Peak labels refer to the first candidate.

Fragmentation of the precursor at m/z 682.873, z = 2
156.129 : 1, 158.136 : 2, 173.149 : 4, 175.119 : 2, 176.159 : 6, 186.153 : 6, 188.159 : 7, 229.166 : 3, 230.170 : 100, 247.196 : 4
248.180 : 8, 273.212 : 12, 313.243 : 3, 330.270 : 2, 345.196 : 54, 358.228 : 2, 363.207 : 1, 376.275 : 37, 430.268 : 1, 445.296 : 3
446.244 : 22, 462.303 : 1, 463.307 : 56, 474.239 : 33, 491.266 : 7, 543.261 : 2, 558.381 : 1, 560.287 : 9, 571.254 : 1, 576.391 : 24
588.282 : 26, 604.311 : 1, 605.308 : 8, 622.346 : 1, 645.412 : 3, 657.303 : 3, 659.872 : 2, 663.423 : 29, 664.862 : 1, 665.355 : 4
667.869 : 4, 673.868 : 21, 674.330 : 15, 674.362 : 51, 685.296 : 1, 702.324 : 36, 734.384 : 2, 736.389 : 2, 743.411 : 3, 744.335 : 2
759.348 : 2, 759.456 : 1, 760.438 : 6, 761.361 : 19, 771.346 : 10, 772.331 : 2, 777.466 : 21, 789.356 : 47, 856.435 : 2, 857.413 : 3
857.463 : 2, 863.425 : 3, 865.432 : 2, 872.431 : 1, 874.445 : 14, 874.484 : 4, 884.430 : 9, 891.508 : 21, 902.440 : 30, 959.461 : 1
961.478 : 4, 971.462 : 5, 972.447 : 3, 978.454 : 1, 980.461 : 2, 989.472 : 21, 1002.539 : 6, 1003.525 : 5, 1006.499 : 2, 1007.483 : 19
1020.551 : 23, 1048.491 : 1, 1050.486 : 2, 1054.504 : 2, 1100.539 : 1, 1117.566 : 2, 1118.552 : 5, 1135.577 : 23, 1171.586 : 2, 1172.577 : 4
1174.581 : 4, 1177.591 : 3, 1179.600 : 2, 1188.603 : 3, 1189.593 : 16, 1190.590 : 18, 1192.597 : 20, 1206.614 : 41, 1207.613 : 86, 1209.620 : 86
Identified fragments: {"intact tag": 230.170, "y2": 463.307, "b1": 345.196, "prec-NH3++": 674.362, "b5": 789.356, "y1": 376.275, "b4": 702.324, "b2": 474.239, "b6": 902.440, "y4": 663.423, "b3": 588.282, "y3": 576.391, "y7": 1020.551, "a2": 446.244, "prec-H2O++": 673.868, "y6": 891.508, "y5": 777.466, "b7": 989.472, "a5": 761.361, "a4": 674.330, "a6": 874.445, "b5-H2O": 771.346, "b6-H2O": 884.430, "a3": 560.287, "y7-H2O": 1002.539, "y5-NH3": 760.438, "b7-H2O": 971.462, "y7-NH3": 1003.525, "a7": 961.478, "y6-NH3": 874.484, "b7-NH3": 972.447, "y2-H2O": 445.296, "y4-H2O": 645.412, "b5-NH3": 772.331, "b4-NH3": 685.296, "y5-H2O": 759.456, "y3-H2O": 558.381, "b3-NH3": 571.254}
Top candidate: [TMT6plex]-DENNSLSK[TMT6plex]
Est. probability: 99%
Could also be: none close
PTMs: a TMT 6/10/11-plex tag on the N-terminus and a TMT 6/10/11-plex tag on K8 | Elemental formula: C51[13C]8H99N13[15N]2O21 | Monoisotopic mass: 1363.7349 Da | Intensity explained: 62% | Bonds covered: 7 of 7 | Neutral mass: 1363.731 Da | Order taken from the database: none

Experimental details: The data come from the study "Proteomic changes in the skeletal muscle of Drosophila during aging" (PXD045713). The material is from Drosophila melanogaster. Conditions of this sample: run type: fraction series; strain: w1118; material: thorax (skeletal muscle), male; mixed conditions: age 1 week and 8 weeks; fraction: 3. The protease here was trypsin. Acquisition details: instrument Orbitrap Fusion, fragmentation HCD.